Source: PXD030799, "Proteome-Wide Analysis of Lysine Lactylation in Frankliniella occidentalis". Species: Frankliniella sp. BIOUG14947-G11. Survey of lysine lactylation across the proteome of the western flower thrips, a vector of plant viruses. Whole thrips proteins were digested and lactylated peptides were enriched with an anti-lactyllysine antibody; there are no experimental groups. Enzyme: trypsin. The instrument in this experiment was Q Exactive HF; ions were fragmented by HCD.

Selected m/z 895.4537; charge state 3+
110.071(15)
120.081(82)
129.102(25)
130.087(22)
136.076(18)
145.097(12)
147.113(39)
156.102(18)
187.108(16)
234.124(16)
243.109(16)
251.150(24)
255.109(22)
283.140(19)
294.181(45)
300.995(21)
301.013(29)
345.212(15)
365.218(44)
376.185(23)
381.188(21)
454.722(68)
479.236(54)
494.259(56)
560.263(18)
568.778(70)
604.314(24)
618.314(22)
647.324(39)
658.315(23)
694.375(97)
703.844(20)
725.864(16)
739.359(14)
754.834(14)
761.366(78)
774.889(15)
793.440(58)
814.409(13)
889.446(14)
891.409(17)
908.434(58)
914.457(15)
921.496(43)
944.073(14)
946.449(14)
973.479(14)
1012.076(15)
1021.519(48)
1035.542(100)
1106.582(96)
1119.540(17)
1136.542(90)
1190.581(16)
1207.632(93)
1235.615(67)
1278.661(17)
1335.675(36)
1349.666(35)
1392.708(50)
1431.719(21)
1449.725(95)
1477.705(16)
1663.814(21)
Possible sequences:
1. LHGGNPANFLDVGGGATANQVK[Lactyl]EAFK (confidence 90%)
Modified residues: lactylation on K22
Elemental formula: C118H182N34O38
Monoisotopic mass: 2683.3354 Da
Cleavages seen: 21 of 25
Order not fixed by the main ion series: L1-H2, G3-N5, P6-A7
Ion assignments:
110.07,H immonium
120.08,F immonium
129.10,y1-H2O
130.09,y1-NH3
147.11,y1
243.11,int. NQ
251.15,b2
283.14,int. NPA
294.18,y2
365.22,y3
376.19,int. FLD
381.19,b8 2+
454.72,b9 2+
479.24,b5
494.26,y4
560.26,b11-NH3 2+
568.78,b11 2+
604.31,y10 2+
618.31,b12 2+
647.32,b7
658.32,int. PANFLD
694.38,y5
703.84,b15 2+
739.36,b16 2+
761.37,b8
774.89,y15 2+
793.44,y6
889.45,precursor-H2O 3+
891.41,b9-NH3
908.43,b9
921.50,y7
946.45,b20 2+
1021.52,b10
1035.54,y8
1106.58,y9
1136.54,b11
1207.63,y10
1235.62,b12
1278.66,y11
1335.68,y12
1349.67,b14
1392.71,y13
1431.72,y14-H2O
1449.73,y14
1477.71,b16
1663.81,y16